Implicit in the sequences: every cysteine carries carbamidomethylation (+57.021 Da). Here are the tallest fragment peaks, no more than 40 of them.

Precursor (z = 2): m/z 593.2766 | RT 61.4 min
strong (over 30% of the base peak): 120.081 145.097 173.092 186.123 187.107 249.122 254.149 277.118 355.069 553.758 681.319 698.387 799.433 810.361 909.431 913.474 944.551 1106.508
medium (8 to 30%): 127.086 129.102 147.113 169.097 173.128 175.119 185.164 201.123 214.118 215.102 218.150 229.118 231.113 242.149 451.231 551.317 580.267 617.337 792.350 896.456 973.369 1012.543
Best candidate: EFVETEFER
Match confidence: confident, 99%
Modified residues: none | Formula: C53H76N12O19 | Matched intensity: 30% | Bond coverage: 6 of 8 | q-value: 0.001
Matched peaks:
- y6, 810.36
- y5, 681.32
- a2, 249.12
- y7, 909.43
- F immonium, 120.08
- b2, 277.12
- y1, 175.12
- y6-H2O, 792.35
- y3, 451.23
- y4, 580.27
Probable co-eluting peptide: ATVNTFGYIAK, 2+, precursor 592.82. Ions: y1 147.11, b2 173.09, y2 218.15, y5 551.32, y6 698.39, y7 799.43, y8 913.47, y9 1012.54

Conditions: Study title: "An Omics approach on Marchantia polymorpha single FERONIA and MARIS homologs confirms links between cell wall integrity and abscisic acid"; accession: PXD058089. Source organism: Marchantia polymorpha. Sample details: run type: fraction series; material: thallus with rhizoids; pooled conditions: Tak-1, Tak-2, Mpfer-1, Mpmri-1; extract: strong cation exchange fractionation; fraction: SCX fraction 5. Proteins were digested with trypsin. Instrument used: Q Exactive Plus. Fragmentation used: HCD.